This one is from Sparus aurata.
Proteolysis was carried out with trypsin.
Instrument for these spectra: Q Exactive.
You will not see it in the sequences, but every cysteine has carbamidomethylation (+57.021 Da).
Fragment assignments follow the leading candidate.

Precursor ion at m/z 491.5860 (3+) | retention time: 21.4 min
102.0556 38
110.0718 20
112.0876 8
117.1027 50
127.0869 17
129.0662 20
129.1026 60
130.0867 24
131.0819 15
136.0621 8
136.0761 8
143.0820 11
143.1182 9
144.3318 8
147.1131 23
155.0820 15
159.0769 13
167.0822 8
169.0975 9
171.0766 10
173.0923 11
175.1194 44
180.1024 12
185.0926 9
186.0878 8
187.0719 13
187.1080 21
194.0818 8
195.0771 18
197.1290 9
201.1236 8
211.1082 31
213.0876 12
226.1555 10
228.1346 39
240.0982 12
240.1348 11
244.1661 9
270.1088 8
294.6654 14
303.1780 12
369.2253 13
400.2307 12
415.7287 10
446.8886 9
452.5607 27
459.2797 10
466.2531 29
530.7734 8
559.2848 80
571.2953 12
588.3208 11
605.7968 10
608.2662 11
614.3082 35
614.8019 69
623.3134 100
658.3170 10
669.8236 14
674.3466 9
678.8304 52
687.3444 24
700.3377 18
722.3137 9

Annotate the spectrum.
175.1194 (y1) | 459.2797 (y4) | 588.3208 (y5) | 294.6654 (y5++) | 415.7287 (y7++) | 466.2531 (y8++) | 530.7734 (y9++) | 559.2848 (y10++) | 623.3134 (y11++) | 687.3444 (y12++) | 228.1346 (b2) | 571.2953 (y5-NH3) | 700.3377 (y6-NH3) | 614.3082 (y11-H2O++) | 614.8019 (y11-NH3++) | 678.8304 (y12-NH3++) | 211.1082 (b2-NH3) | 129.0662 (int GA) | 159.0769 (int GE-CO) | 186.0878 (int QG) | 187.0719 (int GE) | 102.0556 (immonium E) | 112.0876 (immonium R-NH3)

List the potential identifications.
* VQQGETIEEGARR 99%

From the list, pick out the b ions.
b2.

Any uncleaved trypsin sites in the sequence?
1 left uncut: after R12.